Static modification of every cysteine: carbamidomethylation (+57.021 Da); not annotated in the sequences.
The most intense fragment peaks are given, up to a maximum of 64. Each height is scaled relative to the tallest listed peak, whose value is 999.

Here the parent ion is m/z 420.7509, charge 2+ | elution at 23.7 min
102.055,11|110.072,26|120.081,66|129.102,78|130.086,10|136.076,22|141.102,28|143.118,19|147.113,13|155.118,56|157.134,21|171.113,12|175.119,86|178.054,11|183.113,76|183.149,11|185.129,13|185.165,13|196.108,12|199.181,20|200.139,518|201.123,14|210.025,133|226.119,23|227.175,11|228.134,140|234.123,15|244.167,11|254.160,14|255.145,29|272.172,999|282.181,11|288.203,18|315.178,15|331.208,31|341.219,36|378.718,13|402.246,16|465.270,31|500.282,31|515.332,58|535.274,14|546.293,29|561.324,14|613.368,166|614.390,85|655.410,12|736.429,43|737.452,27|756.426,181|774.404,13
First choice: NILLDPR (prob. 0.75)
Peak identities:
m/z 175.119: y1
m/z 199.181: IL-28 internal
m/z 200.139: a2
m/z 227.175: IL internal
m/z 228.134: b2
m/z 254.160: y2-18
m/z 255.145: y2-17
m/z 272.172: y2
m/z 341.219: b3
m/z 500.282: y4
m/z 613.368: y5

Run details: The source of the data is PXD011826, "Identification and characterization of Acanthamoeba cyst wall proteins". Derived from Acanthamoeba castellanii str. Neff. Proteomic identification of cyst wall proteins of Acanthamoeba castellanii from purified mature cyst walls. Biological replicates were digested in solution or in gel with trypsin or chymotrypsin and analysed by LC-MS/MS to identify lectin families. Sample conditions: strain: Neff; material: purified mature cyst walls. Enzyme used for proteolysis: trypsin.